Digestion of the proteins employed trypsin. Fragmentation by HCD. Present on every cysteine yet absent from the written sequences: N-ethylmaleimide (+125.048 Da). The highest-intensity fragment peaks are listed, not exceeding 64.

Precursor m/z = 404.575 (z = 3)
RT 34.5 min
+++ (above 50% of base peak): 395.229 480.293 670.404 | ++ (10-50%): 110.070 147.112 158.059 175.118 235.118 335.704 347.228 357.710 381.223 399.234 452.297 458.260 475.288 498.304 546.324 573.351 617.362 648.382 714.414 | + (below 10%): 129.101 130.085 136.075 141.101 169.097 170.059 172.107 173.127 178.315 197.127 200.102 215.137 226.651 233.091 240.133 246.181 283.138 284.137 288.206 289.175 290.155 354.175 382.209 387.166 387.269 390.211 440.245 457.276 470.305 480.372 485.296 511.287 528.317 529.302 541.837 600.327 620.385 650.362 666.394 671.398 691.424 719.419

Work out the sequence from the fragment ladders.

Taking the precursor at m/z 404.575 with its charge of 3+, we get a neutral mass of 1210.703 Da.

y series | from C-terminus | start H2O + H+ (19.018):
y1 147.112: +128.094 = K
y2 246.181: +99.069 = V
y3 347.228: +101.047 = T
y4 475.288: +128.060 = Q
y5 546.324: +71.036 = A
y6 617.362: +71.038 = A
y7 714.414: +97.052 = P
How far from the last y ion to MH+? 497.30 = an open gap

Reading the b ions from the N-terminus, with a proton (1.007) as the start:
b 399.234: +398.227 = an open gap
b 498.304: +99.070 = V
b 666.394: +168.090 = a gap (could be A + P, in either order)

That gives (398.227 Da)VPAAQTVK; these steps do not settle the rest.

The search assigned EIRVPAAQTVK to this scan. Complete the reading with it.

- EIR: calculated 398.228, observed 398.227
Peptide mass: 1210.703 Da (calculated).

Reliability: 0.99
Fragment matches: y1-H2O at 129.101; y1-NH3 at 130.085; PA-CO internal at 141.101; y1 at 147.112; PA internal at 169.097; AQ-CO internal at 172.107; VP internal at 197.127; AQ internal at 200.102; a2 at 215.137; PAA internal at 240.133; y2 at 246.181; b5-H2O 2+ at 289.175; y3 at 347.228; y7 2+ at 357.710; b3-H2O at 381.223; b3-NH3 at 382.209; b3 at 399.234; y4-H2O at 457.276; y4-NH3 at 458.260; a4 at 470.305; y4 at 475.288; b4-H2O at 480.293; y9 2+ at 485.296; b4 at 498.304; y5-H2O at 528.317; y5-NH3 at 529.302; y10 2+ at 541.837; y5 at 546.324; y6 at 617.362; b6-H2O at 648.382; b6 at 666.394; y7 at 714.414; b7-H2O at 719.419